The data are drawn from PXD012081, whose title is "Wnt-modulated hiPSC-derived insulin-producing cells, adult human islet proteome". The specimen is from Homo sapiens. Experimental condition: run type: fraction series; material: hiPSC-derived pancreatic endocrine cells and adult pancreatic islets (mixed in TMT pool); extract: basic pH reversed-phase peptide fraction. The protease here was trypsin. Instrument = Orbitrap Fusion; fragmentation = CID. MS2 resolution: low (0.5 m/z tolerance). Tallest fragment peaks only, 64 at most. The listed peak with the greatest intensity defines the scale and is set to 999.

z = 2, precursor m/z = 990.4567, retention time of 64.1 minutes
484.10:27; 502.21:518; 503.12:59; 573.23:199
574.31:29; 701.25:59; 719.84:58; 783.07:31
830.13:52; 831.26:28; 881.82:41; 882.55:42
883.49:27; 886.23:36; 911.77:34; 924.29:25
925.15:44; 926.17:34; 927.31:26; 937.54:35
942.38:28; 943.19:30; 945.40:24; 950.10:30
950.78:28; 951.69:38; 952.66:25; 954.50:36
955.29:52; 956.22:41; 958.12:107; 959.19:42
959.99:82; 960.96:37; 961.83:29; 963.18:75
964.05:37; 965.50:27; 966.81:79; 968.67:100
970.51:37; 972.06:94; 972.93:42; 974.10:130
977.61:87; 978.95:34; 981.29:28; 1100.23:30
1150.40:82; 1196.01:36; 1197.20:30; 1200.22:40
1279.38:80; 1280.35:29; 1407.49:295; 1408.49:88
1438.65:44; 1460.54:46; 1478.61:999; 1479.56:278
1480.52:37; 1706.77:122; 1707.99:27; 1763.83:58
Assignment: [+229.1629]-DSSAGSDTSLEGAAPMGPT
Match confidence: probable, 90%
Formula: C77[13C]4H131N20[15N]O34S
Bond coverage: 6 of 18
From protein: NAD(+) hydrolase SARM1 (SARM1, Q6SZW1)
Residues: 706-724
Residues whose order the peaks leave open: D1-L10, G12-A13, P15-M16, P18-T19
Ions assigned: y5-H2O+ = 484.10, y5+ = 502.21, y5+ iso1 = 503.12, y6+ = 573.23, y6+ iso1 = 574.31, y8+ = 701.25, b10+ = 1150.40, b11+ = 1279.38, b11+ iso1 = 1280.35, b13+ = 1407.49, b13+ iso1 = 1408.49, b14-H2O+ = 1460.54, b14+ = 1478.61, b14+ iso1 = 1479.56, b16+ = 1706.77, b17+ = 1763.83